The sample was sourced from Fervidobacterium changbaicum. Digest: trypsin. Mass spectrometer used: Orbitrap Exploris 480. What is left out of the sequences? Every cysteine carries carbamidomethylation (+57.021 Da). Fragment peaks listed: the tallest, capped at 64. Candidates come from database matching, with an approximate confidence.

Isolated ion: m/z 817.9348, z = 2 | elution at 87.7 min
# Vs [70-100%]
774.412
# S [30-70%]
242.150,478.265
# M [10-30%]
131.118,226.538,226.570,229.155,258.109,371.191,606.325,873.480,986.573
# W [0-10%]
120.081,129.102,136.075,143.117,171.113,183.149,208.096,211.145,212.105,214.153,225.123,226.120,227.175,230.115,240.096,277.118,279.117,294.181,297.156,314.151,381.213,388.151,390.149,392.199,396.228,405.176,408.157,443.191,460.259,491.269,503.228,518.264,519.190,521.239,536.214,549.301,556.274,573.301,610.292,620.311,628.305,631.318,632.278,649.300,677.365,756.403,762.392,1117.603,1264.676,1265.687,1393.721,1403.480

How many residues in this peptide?
Number of residues: 15.

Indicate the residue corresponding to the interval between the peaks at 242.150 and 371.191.
It works out to 129.041, which fits glutamate (E) (residue mass 129.043).

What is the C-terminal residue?
Residue: lysine (K).

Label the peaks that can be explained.
294.181 y2 +FK
381.213 y3 +S
478.265 y4 +P
549.301 y5 +A
606.325 y6 +G
677.365 y7 +A
774.412 y8 +P
873.480 y9 +V
986.573 y10 +L
1117.603 y11 +M
1264.676 y12 +F
1393.721 y13 +E
242.150 b2 +IQ
371.191 b3 +E
518.264 b4 +F
649.300 b5 +M
762.392 b6 +L
129.102 y1-H2O
460.259 y4-H2O
756.403 y8-H2O
225.123 b2-NH3
632.278 b5-NH3
214.153 a2
226.120 int. PAG
230.115 int. QE-CO
240.096 int. QE-H2O
258.109 int. QE
277.118 int. EF
279.117 int. FM
297.156 int. PAGA
390.149 int. EFM-H2O
392.199 int. FML
405.176 int. QEF
408.157 int. EFM
491.269 int. FMLV
521.239 int. EFML
536.214 int. QEFM
120.081 imm F
1265.687 y12 iso1

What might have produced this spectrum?
#1 IQEFMLVPAGAPSFK, 99%

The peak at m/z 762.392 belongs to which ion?
Identity of m/z 762.392: b6 - the first 6 residues (IQEFML), charge 1+.

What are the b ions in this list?
b2, b3, b4, b5 and b6.